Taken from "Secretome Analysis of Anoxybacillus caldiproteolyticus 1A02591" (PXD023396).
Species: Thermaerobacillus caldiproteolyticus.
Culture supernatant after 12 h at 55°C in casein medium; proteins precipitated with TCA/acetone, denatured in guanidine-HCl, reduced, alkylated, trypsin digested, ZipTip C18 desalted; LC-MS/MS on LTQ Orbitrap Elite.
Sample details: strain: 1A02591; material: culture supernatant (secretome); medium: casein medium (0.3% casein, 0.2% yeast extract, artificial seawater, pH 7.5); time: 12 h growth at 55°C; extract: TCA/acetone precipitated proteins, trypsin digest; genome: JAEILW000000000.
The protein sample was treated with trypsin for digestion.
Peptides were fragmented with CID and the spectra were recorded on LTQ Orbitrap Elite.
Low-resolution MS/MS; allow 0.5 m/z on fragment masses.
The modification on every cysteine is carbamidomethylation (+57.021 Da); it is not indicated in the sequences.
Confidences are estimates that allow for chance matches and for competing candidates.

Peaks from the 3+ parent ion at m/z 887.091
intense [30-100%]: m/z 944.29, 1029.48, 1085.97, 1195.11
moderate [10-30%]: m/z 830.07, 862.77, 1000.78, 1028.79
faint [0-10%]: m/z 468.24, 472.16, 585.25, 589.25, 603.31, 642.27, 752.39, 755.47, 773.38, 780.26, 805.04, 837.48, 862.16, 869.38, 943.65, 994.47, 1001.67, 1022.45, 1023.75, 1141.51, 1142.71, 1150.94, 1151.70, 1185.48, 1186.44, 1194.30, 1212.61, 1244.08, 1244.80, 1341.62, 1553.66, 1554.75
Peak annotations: 837.48 -> y7 | 805.04 -> y14++ | 862.77 -> y15++ | 944.29 -> y16++ | 1000.78 -> y17++ | 1028.79 -> y18++ | 1085.97 -> y19++ | 1150.94 -> y20++ | 1244.08 -> y22++ | 830.07 -> y22+++ | 603.31 -> b6 | 773.38 -> b8 | 472.16 -> b5-H2O | 585.25 -> b6-H2O | 642.27 -> b7-H2O | 755.47 -> b8-H2O
ID: TAVSMLGLYDEEADVIDADANYRK
Estimated confidence: 0.90
Elemental formula: C114H179N29O42S
Calculated mass: 2658.2483 Da
Explained intensity: 48%
Bond coverage: 9 of 23
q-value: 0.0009
Protein: Citrate synthase (HNR31_000537, A0A7V9Z4C9)
Location: 96-119
Neutral mass: 2658.251 Da
Residues the ladder does not order: T1-A2, V3-S4, E11-D17, A18-K24